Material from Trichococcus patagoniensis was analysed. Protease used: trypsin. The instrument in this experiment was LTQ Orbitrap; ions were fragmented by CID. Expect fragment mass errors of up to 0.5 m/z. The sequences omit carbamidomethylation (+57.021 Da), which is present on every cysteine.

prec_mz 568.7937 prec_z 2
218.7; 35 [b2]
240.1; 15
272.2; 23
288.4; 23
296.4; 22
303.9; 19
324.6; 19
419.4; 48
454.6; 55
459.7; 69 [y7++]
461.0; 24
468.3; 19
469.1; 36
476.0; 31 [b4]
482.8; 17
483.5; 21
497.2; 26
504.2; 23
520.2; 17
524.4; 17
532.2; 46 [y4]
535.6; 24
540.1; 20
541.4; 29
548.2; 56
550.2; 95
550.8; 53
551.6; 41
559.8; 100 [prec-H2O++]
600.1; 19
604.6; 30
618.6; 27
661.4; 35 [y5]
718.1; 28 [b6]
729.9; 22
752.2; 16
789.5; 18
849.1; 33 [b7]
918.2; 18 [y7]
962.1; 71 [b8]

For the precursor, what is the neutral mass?
1135.573 Da [(m/z − 1.00728) × 2].

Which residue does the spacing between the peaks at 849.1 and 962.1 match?
Between the peaks lies a gap of 113.0, matching leucine or isoleucine (L/I), for which the residue mass is 113.1.

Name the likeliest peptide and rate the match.
AFEQELMIR
Match confidence: 0.99
Next best: -

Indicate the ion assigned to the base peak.
The peak at m/z 559.8 is assigned to prec-H2O++, which represents the whole peptide after loss of water.